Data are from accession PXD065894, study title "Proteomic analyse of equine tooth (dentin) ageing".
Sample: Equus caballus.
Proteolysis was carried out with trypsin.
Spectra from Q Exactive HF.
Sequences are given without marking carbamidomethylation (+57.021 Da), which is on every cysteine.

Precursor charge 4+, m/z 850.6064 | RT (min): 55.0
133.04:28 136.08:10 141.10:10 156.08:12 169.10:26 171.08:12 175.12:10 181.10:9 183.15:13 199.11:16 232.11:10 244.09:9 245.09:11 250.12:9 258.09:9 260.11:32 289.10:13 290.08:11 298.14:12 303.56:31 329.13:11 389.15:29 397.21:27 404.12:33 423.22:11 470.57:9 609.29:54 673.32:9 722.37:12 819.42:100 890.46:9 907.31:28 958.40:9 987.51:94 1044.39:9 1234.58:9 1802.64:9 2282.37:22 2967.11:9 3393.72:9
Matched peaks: y3 423.22, y5 609.29, y6 722.37, y7 819.42, y8 890.46, y9 987.51, y11 1234.58, b2 260.11, b3 389.15, b9-NH3 1044.39, a2 232.11, int(PA-CO) 141.10, int(PA) 169.10, int(PT-H2O) 181.10, int(PT) 199.11, int(EN) 244.09, int(PM(ox)) 245.09, int(CP) 258.09, int(CQ) 289.10, int(CE) 290.08, int(CPA) 329.13, int(PIGE) 397.21, int(CQD) 404.12, int(PIGEFE) 673.32, imm. C(cam) 133.04
Putative peptide: VCELDENNSPM(ox)CVCQDPTSCPAPIGEFEK
Reliability: 0.90
Also possible: nothing close
Chemical formula: C138H215N37O53S5; Calculated mass: 3398.3870 Da; Precursor error: +2.8 ppm; Backbone bonds with an ion: 9 of 28; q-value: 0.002; Species: Equus caballus; Measured neutral mass: 3398.396 Da